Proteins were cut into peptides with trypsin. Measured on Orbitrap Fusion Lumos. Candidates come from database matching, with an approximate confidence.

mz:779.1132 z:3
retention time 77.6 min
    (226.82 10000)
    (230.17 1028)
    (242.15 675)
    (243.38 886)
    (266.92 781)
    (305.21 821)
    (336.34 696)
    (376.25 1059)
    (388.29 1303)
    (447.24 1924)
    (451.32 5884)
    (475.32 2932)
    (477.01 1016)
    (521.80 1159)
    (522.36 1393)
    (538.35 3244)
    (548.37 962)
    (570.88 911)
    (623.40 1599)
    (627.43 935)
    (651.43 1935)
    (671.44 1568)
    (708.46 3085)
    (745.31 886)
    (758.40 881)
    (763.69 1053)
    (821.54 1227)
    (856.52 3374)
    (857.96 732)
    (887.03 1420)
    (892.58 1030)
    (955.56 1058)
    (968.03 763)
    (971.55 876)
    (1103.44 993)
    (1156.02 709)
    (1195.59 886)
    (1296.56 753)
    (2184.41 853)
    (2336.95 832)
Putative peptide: [+304.2071]-AVPVGQWESGQALGLSK[+304.2071] - very high, 99%
Calculated monoisotopic mass: 2334.3193 Da; Matched intensity: 43%; Backbone bonds with an ion: 10 of 16; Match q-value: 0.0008; Neutral mass: 2334.318 Da
Fragment annotation: internal ALG 242.15, cleaved tag 305.21, b(1)+ 376.25, y(1)+ 451.32, b(2)+ 475.32, y(2)+ 538.35, y(3)+ 651.43, b(4)+ 671.44, y(4)+ 708.46, y(5)+ 821.54, b(6)+ 856.52, y(6)+ 892.58, y(16)-H2O++ 971.55